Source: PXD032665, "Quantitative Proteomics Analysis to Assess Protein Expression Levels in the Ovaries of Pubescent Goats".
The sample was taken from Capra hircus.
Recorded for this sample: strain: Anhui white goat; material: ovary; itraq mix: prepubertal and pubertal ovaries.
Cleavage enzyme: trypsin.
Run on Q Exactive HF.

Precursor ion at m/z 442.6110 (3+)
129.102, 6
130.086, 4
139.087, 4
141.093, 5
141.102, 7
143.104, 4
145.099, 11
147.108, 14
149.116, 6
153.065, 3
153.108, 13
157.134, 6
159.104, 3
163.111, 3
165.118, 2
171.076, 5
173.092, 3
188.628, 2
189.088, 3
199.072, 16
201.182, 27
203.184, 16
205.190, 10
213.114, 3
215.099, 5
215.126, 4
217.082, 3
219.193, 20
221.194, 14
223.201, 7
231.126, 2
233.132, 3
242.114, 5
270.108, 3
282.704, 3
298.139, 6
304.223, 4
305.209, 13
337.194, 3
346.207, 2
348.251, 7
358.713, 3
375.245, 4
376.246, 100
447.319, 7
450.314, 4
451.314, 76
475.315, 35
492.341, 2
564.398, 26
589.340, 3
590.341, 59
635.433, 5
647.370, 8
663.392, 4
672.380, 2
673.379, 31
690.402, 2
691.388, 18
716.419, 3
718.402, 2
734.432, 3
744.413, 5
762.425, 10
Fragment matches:
376.25 b_1
451.31 y_1
590.34 b_3
475.32 b_2
673.38 b_4-H2O
564.40 y_2
691.39 b_4
199.07 int DT-H2O
305.21 whole tag
762.43 b_5
447.32 a_2
348.25 a_1
744.41 b_5-H2O
635.43 y_3
215.10 int VD
663.39 a_4
734.43 a_5
282.70 y_2²⁺
173.09 int TA
217.08 int DT
189.09 int DT-CO
What it could be: {"[+304.2054]-AVDTALK[+304.2054]": "99%"}
Elemental formula: C45[13C]14H104N14[15N]2O17 | Precursor error: -4.8 ppm | Backbone bonds with an ion: 6 of 6 | Observed mass: 1324.811 Da | Order taken from the database: none